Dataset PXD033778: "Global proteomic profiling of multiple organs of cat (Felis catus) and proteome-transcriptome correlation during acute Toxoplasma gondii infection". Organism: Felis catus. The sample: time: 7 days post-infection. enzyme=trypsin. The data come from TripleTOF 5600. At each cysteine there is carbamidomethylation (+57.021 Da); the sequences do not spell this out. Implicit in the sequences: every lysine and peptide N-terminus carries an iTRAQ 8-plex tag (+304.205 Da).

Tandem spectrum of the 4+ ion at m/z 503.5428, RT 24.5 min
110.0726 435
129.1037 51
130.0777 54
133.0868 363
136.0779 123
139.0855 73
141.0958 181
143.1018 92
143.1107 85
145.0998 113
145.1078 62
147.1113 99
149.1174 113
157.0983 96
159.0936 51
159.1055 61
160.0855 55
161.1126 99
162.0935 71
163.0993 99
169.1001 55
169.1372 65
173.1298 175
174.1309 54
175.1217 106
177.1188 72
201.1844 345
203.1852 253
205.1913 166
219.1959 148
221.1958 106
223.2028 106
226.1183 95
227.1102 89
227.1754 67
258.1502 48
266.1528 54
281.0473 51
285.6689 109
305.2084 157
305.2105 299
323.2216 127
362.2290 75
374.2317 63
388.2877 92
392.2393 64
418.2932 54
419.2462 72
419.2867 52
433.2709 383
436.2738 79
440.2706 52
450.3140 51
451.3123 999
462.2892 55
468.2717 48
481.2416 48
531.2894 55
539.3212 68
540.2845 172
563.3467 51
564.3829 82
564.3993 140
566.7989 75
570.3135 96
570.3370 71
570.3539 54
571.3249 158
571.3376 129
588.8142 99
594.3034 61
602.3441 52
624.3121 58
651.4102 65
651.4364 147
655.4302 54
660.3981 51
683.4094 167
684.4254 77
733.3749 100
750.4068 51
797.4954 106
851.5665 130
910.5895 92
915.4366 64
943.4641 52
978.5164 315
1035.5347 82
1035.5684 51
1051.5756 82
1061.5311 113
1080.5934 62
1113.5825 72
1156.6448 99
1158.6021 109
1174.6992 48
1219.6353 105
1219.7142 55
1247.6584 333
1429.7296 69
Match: SSDRLDTPALSLK
Confidence in the match: confident, 99%
Alternative assignments: nothing close
Modifications: only the fixed ones
Elemental formula: C73[13C]14H151N23[15N]2O28
Error: -7.4 ppm
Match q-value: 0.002
From protein: Collagen type VI alpha 3 chain (COL6A3, A0ABI7X184)
Residues: 746-758
Taxon: Felis catus
Precursor neutral mass: 2010.142 Da
Labelled peaks:
whole tag	305.21
b1	392.24
y1	451.31
b6-NH3++	481.24
b7-H2O++	531.29
b7++	540.28
y2	564.40
b8++	588.81
b3	594.30
y3	651.44
b4-NH3	733.37
b4	750.41
b6	978.52
b8-H2O	1158.60
b9	1247.66